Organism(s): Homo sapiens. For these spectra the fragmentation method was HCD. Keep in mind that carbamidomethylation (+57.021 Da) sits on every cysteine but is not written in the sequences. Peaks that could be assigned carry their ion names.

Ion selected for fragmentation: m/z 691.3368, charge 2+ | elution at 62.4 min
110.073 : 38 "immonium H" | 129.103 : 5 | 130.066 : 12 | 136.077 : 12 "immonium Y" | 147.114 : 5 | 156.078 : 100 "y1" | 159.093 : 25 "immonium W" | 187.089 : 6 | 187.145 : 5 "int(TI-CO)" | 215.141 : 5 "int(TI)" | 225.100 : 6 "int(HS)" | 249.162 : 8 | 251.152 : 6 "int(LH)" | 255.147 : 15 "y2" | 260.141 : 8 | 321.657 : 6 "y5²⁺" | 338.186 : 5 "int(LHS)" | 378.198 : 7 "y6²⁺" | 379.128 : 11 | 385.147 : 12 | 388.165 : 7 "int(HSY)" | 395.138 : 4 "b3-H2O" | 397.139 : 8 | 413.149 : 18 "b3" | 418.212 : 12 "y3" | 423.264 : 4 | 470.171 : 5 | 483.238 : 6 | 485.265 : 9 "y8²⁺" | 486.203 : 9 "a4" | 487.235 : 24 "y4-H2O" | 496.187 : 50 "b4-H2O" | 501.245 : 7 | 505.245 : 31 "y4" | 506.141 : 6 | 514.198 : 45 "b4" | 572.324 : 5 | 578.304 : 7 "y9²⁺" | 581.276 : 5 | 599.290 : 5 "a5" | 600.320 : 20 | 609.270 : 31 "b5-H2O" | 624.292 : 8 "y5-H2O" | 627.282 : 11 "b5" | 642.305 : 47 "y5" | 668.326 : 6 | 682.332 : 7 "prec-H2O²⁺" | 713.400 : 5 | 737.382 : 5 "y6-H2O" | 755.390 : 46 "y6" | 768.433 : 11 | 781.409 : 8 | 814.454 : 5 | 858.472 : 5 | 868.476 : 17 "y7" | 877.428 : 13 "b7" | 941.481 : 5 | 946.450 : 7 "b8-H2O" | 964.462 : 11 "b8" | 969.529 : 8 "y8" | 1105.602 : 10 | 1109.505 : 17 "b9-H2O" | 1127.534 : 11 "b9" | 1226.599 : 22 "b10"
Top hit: [-17.0265]-QDWTILHSYVH
Confidence in the match: 99%
Modified residues: cyclisation to pyroglutamate on the N-terminus | Calculated monoisotopic mass: 1380.6463 Da | Share of listed intensity explained: 79% | Bonds covered: 9 of 10 | Precursor neutral mass: 1380.659 Da | Order not shown by the fragments: Q1-D2